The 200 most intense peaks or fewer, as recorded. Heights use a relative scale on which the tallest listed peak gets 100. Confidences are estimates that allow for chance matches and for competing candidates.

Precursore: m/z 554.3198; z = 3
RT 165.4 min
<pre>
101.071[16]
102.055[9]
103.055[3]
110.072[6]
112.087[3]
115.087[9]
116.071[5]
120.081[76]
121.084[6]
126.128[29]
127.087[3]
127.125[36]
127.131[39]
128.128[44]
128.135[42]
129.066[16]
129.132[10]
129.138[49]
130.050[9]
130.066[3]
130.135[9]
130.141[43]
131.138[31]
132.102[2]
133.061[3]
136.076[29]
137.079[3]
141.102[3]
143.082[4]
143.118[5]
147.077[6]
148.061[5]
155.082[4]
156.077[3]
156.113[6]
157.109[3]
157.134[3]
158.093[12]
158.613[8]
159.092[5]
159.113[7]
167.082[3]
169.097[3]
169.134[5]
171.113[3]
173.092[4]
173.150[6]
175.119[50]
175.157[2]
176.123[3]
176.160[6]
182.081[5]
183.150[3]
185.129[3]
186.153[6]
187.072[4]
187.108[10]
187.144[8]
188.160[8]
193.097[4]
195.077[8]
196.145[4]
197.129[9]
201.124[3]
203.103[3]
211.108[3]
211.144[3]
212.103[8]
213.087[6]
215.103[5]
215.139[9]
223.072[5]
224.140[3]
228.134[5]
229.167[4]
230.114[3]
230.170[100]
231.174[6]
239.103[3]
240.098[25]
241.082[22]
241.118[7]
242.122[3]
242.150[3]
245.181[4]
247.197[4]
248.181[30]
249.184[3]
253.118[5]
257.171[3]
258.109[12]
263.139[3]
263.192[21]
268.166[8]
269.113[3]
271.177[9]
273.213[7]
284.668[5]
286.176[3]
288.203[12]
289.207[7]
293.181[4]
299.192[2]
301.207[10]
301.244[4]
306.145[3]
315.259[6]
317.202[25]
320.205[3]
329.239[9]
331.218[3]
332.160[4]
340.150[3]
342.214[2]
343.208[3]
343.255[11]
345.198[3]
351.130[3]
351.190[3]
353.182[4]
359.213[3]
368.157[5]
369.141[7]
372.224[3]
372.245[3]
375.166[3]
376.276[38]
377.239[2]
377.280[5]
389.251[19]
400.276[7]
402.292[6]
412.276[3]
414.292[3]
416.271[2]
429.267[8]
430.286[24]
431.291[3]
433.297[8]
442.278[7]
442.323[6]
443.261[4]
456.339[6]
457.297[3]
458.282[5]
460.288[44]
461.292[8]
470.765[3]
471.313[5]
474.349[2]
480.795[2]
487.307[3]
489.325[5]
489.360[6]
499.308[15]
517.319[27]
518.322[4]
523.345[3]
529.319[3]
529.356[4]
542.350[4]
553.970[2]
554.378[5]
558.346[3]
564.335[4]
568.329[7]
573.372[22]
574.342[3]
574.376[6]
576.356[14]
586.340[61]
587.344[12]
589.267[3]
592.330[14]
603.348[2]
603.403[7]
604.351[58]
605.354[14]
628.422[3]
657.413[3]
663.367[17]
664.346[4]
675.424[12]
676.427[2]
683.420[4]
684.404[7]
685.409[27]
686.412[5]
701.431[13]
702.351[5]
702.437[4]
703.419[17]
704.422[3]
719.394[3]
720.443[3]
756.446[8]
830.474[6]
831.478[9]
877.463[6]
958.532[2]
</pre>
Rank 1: [TMT6plex]-SLSSVQEQLATLR, near certain, 99%
Modified residues: a TMT 6/10/11-plex tag on the N-terminus; Formula: C68[13C]4H126N19[15N]O24; Calculated monoisotopic mass: 1659.9358 Da; Precursor mass error: +1.0 ppm; Matched intensity: 55%; Cleavages seen: 12 of 12; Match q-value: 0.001; Residues the ladder does not order: none
Ions assigned: 101.07 imm(Q) | 102.06 imm(E) | 112.09 imm(R-NH3) | 126.13 tag reporter | 127.13 tag reporter | 127.13 tag reporter | 128.13 tag reporter | 128.14 tag reporter | 129.13 tag reporter | 129.14 tag reporter | 130.14 tag reporter | 130.14 tag reporter | 131.14 tag reporter | 157.11 y(1)-H2O | 158.09 y(1)-NH3 | 175.12 y(1) | 176.12 y(1) iso1 | 230.17 intact tag | 231.17 intact tag iso1 | 268.17 LAT-H2O internal | 271.18 y(2)-NH3 | 286.18 LAT internal | 288.20 y(2) | 317.20 b(1) | 342.21 y(6)-H2O^2 | 372.22 y(3)-NH3 | 389.25 y(3) | 402.29 a(2) | 412.28 b(2)-H2O | 430.29 b(2) | 431.29 b(2) iso1 | 442.28 y(4)-H2O | 443.26 y(4)-NH3 | 460.29 y(4) | 461.29 y(4) iso1 | 470.77 y(8)-H2O^2 | 489.33 a(3) | 499.31 b(3)-H2O | 517.32 b(3) | 518.32 b(3) iso1 | 573.37 y(5) | 574.38 y(5) iso1 | 576.36 a(4) | 586.34 b(4)-H2O | 587.34 b(4)-H2O iso1 | 604.35 b(4) | 605.35 b(4) iso1 | 675.42 a(5) | 676.43 a(5) iso1 | 683.42 y(6)-H2O | 684.40 y(6)-NH3 | 685.41 b(5)-H2O | 686.41 b(5)-H2O iso1 | 701.43 y(6) | 702.44 y(6) iso1 | 703.42 b(5) | 704.42 b(5) iso1 | 830.47 y(7) | 831.48 b(6) | 958.53 y(8)

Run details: Species: Emiliania huxleyi. Protease: trypsin. Instrument used: Q Exactive HF. Fragmentation used: HCD.